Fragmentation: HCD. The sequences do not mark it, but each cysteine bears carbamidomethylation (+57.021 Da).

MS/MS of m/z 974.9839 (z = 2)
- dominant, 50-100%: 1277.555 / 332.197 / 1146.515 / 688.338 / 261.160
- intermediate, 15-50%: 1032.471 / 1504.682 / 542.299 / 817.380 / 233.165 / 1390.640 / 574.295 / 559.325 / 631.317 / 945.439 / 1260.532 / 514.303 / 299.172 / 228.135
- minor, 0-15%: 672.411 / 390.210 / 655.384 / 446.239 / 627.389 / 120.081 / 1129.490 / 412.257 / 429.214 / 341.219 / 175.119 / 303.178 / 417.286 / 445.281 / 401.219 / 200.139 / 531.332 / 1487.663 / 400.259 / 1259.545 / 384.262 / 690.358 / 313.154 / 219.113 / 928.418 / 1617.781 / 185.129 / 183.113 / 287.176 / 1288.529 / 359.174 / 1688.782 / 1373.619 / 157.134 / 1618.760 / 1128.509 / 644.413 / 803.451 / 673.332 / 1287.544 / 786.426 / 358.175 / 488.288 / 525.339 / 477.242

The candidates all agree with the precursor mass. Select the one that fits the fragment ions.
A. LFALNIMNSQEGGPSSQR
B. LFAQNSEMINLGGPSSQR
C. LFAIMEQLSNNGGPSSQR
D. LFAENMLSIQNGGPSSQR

(A)
Matched b and y ions stand at 21 for A, 11 for B, 14 for C and 11 for D.

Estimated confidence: 99%
Assignments:
y12: 1277.56
b3: 332.20
y11: 1146.52
y7: 688.34
b2: 261.16
y10: 1032.47
y14: 1504.68
b5-NH3: 542.30
y8: 817.38
a2: 233.17
y13: 1390.64
y5: 574.30
b5: 559.33
y6: 631.32
y9: 945.44
y12-NH3: 1260.53
internal-ALN: 299.17
internal-LN: 228.14
b6: 672.41
y3: 390.21
b6-NH3: 655.38
internal-FALN: 446.24
Imm-F: 120.08
y11-NH3: 1129.49
internal-ALNI: 412.26
internal-LNI: 341.22
y1: 175.12
y2: 303.18
a4: 417.29
b4: 445.28
internal-LN-CO: 200.14
a5: 531.33
y14-NH3: 1487.66
y12-H2O: 1259.55
internal-FA: 219.11
y9-NH3: 928.42
y15: 1617.78
internal-AL: 185.13
internal-NIM: 359.17
y13-NH3: 1373.62
internal-AL-CO: 157.13
y11-H2O: 1128.51
a6: 644.41
b7: 803.45
b7-NH3: 786.43
y4: 477.24